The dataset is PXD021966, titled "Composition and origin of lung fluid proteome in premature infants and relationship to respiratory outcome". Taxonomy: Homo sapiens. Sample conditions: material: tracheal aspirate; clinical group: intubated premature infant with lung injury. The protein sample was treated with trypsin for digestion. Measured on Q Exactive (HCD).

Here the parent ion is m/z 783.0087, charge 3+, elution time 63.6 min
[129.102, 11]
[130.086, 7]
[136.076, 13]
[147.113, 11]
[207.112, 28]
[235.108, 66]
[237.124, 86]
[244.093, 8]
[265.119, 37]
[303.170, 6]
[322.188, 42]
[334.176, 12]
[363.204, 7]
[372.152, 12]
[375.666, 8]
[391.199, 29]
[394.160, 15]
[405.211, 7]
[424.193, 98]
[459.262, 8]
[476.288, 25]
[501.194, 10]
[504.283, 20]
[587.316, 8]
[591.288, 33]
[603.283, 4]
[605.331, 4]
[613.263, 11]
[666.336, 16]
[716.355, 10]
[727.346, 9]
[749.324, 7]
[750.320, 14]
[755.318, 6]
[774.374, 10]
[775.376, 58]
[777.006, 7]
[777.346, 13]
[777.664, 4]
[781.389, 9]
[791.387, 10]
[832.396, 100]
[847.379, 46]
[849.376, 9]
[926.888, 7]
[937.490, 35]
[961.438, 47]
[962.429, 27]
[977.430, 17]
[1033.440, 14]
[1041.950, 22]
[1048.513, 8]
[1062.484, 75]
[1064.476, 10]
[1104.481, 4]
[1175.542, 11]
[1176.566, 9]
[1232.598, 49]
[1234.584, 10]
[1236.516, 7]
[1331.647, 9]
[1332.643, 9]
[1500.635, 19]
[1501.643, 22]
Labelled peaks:
* 129.102 = y1-H2O
* 130.086 = y1-NH3
* 136.076 = Imm-Y
* 147.113 = y1
* 237.124 = a2
* 265.119 = b2
* 363.204 = y3-H2O
* 375.666 = y6 2+
* 394.160 = b3
* 424.193 = y7 2+
* 613.263 = y5
* 749.324 = y20 3+
* 750.320 = y6
* 755.318 = y14 2+
* 777.006 = p-H2O 3+
* 777.346 = p-H2O 3+ isotope
* 847.379 = y7
* 977.430 = y18 2+
* 1033.440 = y9
* 1041.950 = y19 2+
* 1104.481 = y10
* 1500.635 = b14
* 1501.643 = b14 isotope
ID: TYETTLEKCCAAADPHECYAK
Match confidence: near certain, 99%
Error: +3.2 ppm; Explained intensity: 36%; Cleavages seen: 10 of 20; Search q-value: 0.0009; Protein: Albumin (ALB, P02768); Residues: 376-396; Species: Homo sapiens; Neutral mass: 2346.004 Da; Order not fixed by the main ion series: T4-E7, K8-A11, A13-D14, E17-A20